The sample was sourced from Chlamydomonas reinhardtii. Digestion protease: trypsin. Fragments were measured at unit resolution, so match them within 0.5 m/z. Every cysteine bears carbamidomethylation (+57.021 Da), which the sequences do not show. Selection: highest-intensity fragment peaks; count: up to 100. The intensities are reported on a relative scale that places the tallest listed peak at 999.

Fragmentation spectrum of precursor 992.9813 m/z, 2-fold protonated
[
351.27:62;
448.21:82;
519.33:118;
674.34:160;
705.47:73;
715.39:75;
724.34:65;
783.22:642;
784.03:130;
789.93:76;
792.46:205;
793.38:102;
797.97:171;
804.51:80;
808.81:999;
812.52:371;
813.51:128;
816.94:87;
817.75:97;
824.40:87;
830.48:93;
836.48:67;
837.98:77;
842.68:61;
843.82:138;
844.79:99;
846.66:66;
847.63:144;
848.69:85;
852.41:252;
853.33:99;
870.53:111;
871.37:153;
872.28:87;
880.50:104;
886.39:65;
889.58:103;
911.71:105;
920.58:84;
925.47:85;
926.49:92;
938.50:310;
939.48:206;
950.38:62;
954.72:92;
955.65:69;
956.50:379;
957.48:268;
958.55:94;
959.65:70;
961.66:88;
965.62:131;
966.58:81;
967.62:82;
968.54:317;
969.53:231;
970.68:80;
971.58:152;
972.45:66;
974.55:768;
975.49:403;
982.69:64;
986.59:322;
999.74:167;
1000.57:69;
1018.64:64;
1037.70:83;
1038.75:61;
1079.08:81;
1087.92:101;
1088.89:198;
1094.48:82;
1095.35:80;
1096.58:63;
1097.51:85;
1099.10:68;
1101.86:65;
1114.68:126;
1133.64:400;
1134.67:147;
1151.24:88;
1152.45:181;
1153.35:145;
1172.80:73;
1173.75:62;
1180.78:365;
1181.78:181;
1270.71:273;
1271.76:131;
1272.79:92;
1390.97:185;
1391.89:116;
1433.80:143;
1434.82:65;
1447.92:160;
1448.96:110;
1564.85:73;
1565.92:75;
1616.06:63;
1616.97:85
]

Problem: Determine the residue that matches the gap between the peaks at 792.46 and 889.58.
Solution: With a residue mass of 97.05, proline (P) matches the gap of 97.12.

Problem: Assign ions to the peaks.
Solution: 1133.64 is y11 | 986.59 is y10 | 1270.71 is y12 | 852.41 is b6 | 792.46 is y8 | 971.58 is a7 | 1134.67 is y11+i | 1433.80 is y13 | 1271.76 is y12+i | 519.33 is y5 | 889.58 is y9 | 793.38 is y8+i | 853.33 is b6+i | 824.40 is a6 | 837.98 is y15(2+) | 715.39 is b5 | 705.47 is y7 | 1434.82 is y13+i | 1096.58 is b8

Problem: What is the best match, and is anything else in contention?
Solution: FYLQYHFPPSSVGETGR (confidence 0.99)

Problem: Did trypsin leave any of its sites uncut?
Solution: Missed cleavages: none.

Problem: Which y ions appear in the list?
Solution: y5, y7, y8, y9, y10, y11, y12, y13 and y15.

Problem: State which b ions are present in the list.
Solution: b5, b6 and b8.

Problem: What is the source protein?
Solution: polyribonucleotide nucleotidyltransferase (PNP, Q1G2Y1), residues 482 to 498 (shared; other genes: 1).